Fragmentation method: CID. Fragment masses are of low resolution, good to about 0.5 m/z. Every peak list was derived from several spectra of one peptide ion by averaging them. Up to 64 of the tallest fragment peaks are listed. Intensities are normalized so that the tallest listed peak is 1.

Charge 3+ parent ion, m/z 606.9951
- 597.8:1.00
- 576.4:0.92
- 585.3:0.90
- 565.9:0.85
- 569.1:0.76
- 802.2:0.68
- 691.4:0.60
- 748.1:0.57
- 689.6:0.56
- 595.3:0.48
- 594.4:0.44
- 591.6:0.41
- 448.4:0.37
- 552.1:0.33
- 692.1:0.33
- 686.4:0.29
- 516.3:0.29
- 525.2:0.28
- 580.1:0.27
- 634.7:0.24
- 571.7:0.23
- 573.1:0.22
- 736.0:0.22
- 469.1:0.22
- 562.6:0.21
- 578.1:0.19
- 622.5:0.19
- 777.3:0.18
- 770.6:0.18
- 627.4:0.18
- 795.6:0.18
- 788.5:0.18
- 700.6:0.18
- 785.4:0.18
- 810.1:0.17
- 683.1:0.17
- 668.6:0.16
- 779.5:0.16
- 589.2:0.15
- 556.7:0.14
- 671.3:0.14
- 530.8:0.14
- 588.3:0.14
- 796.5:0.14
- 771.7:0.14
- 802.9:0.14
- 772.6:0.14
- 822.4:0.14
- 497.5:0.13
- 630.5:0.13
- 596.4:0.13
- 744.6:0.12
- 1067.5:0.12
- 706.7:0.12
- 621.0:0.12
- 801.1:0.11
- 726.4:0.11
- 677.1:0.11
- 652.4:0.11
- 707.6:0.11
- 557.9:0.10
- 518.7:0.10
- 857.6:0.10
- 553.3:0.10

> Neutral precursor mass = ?
1817.963 Da, calculated as (m/z − 1.00728) × 3.

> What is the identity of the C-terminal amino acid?
That is arginine (R).

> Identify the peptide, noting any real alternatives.
GGPILLDEHVVIQGESR (high, 99%)

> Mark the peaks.
448.4 -> y4, 576.4 -> y5, 689.6 -> y6, 788.5 -> y7, 691.4 -> y12++, 748.1 -> y13++, 795.6 -> b8, 565.9 -> b11++, 622.5 -> b12++, 779.5 -> b15++, 770.6 -> y7-H2O or b15-H2O++

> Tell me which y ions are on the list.
y4, y5, y6, y7, y12 and y13.

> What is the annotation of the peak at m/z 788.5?
The peak at m/z 788.5 is y7: the last 7 residues (VIQGESR), charge 1+.